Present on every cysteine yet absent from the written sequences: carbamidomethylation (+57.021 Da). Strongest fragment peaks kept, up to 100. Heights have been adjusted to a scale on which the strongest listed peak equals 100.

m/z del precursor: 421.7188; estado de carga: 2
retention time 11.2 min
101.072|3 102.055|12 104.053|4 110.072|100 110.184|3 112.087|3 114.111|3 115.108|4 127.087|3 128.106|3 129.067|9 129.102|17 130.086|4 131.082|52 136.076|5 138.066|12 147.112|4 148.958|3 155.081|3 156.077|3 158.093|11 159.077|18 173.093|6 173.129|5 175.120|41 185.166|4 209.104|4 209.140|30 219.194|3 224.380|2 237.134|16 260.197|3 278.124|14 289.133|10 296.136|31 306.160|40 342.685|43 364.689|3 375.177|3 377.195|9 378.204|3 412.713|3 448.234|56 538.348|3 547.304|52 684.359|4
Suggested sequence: SAHVAAMR (99%)
Modifications: none
Chemical formula: C34H59N13O10S
Calculated monoisotopic mass: 841.4229 Da
Explained intensity: 82%
Order not fixed by the main ion series: none
Peak identities:
175.120,y1
306.160,y2
377.195,y3
448.234,y4
547.304,y5
684.359,y6
342.685,y6++
378.204,y7++
159.077,b2
296.136,b3
158.093,y1-NH3
289.133,y2-NH3
278.124,b3-H2O
131.082,a2
412.713,precursor-H2O++
209.104,AH internal
209.140,HV-CO internal
237.134,HV internal
104.053,M immonium
110.072,H immonium
112.087,R-NH3 immonium

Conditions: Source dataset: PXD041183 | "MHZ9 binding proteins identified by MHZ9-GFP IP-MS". Organism of origin: Oryza sativa. The digesting enzyme was trypsin. The mass spectrometer used for acquisition was Q Exactive.